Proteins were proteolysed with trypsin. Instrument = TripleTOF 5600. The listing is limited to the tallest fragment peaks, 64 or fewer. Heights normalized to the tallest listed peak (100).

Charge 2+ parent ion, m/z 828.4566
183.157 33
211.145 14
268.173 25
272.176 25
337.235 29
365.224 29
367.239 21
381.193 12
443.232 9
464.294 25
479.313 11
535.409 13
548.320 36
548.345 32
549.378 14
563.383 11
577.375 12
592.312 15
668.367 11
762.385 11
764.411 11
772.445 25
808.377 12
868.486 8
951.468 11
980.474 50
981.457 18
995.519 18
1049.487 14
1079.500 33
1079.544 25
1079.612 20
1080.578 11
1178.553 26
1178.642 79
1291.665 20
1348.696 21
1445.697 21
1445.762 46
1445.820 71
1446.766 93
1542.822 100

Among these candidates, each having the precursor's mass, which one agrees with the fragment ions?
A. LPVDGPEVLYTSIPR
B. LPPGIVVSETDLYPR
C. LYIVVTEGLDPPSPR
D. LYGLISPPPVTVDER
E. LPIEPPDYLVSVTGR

Answer: B
Matches (b and y ions) = 4 for A, 13 for B, 2 for C, 1 for D and 4 for E.

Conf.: 99%
Identified fragments:
183.157,a2+
211.145,b2+
272.176,y2+
365.224,b4+
367.239,int PGIV
464.294,int PPGIV
548.320,y4+
549.378,a6+
577.375,b6+
764.411,y6+
980.474,y8+
1079.544,y9+
1178.642,y10+
1291.665,y11+
1348.696,y12+
1445.762,y13+
1542.822,y14+